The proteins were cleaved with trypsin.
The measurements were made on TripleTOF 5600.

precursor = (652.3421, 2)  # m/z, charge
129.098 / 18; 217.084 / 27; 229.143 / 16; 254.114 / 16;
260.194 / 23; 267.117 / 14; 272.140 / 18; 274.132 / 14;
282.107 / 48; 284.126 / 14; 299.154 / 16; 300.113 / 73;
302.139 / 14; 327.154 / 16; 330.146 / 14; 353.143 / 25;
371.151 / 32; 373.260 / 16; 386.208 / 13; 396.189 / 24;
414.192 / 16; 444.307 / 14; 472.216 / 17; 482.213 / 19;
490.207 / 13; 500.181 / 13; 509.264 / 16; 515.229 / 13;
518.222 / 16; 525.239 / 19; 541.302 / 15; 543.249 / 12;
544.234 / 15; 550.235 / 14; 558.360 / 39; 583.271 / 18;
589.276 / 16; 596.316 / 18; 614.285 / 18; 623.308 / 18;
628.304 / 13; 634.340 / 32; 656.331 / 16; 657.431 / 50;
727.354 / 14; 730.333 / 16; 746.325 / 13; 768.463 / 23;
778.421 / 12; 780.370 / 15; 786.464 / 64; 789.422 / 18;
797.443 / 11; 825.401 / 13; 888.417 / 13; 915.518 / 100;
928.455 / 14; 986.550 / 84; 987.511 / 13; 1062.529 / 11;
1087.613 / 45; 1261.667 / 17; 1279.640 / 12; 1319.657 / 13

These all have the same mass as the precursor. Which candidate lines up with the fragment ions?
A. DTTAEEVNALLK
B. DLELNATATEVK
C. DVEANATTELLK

A. b and y ions that find a matching peak: 9 for A, 1 for B and 1 for C.

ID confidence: 0.99
Peak annotations: 217.08 [b2] | 260.19 [y2] | 300.11 [b3-H2O] | 371.15 [b4-H2O] | 558.36 [y5] | 657.43 [y6] | 746.33 [b7] | 768.46 [y7-H2O] | 786.46 [y7] | 915.52 [y8] | 986.55 [y9] | 1087.61 [y10]